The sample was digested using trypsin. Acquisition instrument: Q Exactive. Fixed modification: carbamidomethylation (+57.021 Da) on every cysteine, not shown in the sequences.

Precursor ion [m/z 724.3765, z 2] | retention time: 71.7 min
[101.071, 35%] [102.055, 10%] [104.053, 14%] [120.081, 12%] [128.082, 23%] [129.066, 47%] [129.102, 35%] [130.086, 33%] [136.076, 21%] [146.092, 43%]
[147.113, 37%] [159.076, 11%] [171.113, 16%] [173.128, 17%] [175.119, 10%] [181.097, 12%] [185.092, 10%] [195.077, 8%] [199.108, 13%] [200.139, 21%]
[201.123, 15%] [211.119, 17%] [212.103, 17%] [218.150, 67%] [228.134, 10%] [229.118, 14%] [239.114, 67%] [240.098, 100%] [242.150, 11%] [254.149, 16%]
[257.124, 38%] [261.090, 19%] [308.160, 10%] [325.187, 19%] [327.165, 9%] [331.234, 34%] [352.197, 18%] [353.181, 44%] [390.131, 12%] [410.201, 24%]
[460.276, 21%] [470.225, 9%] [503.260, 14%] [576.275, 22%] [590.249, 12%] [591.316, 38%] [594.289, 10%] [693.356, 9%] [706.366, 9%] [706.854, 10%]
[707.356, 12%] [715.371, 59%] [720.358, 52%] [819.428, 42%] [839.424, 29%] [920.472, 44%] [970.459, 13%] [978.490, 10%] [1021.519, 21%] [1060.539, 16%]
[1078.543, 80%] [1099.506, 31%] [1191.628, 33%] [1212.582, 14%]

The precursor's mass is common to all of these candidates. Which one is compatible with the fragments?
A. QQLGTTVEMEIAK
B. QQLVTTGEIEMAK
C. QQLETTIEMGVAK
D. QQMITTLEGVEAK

Option A. Counting the matched b and y ions gives 12 for A, 7 for B, 5 for C and 4 for D.

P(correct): 0.99
Fragment assignments: [(240.098, "b2-NH3"), (1078.543, "y10"), (218.150, "y2"), (239.114, "b2-H2O"), (715.371, "prec-H2O 2+"), (720.358, "y6"), (353.181, "b3-NH3"), (920.472, "y8"), (819.428, "y7"), (591.316, "y5"), (257.124, "b2"), (147.113, "y1"), (129.102, "y1-H2O"), (101.071, "a1"), (331.234, "y3"), (1191.628, "y11"), (130.086, "y1-NH3"), (1099.506, "b10-H2O"), (839.424, "b8-H2O"), (410.201, "b4-NH3"), (1021.519, "y9"), (200.139, "y2-H2O"), (460.276, "y4"), (261.090, "internal EM"), (352.197, "b3-H2O"), (1060.539, "y10-H2O"), (171.113, "internal LG"), (201.123, "y2-NH3"), (104.053, "Imm-M"), (229.118, "internal VE"), (1212.582, "b11-H2O"), (970.459, "b9-H2O"), (390.131, "internal EME"), (242.150, "internal QL"), (159.076, "internal GT"), (102.055, "Imm-E")]